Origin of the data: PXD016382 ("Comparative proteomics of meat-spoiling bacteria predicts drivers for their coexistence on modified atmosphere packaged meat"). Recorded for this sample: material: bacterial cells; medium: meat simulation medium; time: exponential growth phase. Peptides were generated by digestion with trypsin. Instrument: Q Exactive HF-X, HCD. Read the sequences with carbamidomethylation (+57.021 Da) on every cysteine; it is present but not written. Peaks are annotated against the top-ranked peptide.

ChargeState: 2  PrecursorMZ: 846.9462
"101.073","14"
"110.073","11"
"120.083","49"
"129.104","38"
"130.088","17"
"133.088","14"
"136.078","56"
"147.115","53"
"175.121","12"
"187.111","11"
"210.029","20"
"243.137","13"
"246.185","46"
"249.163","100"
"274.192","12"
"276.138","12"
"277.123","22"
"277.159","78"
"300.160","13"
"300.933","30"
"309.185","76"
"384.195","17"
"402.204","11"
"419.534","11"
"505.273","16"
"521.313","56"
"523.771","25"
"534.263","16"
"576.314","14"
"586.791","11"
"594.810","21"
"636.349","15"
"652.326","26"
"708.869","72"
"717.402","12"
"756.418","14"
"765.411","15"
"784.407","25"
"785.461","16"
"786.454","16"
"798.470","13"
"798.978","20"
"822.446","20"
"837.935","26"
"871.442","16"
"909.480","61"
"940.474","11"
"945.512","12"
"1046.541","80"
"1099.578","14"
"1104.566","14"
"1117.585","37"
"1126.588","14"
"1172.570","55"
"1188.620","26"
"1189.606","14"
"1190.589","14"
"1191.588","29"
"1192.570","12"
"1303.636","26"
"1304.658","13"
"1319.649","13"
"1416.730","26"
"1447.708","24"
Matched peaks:
147.12  y(1) +K
246.19  y(2) +V
521.31  y(4) +FQ
636.35  y(5) +D
822.45  y(7) +SV
909.48  y(8) +S
1046.54  y(9) +H
523.77  y(9) 2+
1117.59  y(10) +A
1188.62  y(11) +A
594.81  y(11) 2+
1303.64  y(12) +D
652.33  y(12) 2+
1416.73  y(13) +L
708.87  y(13) 2+
765.41  y(14) 2+ +I
277.16  b(2) +YI
505.27  b(4) +LD
576.31  b(5) +A
784.41  b(7) +AH
871.44  b(8) +S
1172.57  b(11) +SVD
586.79  b(11) 2+
1319.65  b(12) +F
1447.71  b(13) +Q
129.10  y(1)-H2O
130.09  y(1)-NH3
717.40  y(6)-H2O
1099.58  y(10)-H2O
940.47  b(9)-H2O
249.16  a(2)
756.42  a(7)
837.94  precursor-H2O 2+
187.11  int(SV)
276.14  int(FQ)
300.16  int(LDA)
101.07  imm Q
110.07  imm H
120.08  imm F
136.08  imm Y
Peptide: YILDAAHSSVDFQVK
Certainty: near certain
Monoisotopic mass: 1691.8519 Da; Mass error: +15.3 ppm; Order not shown by the fragments: S9-V10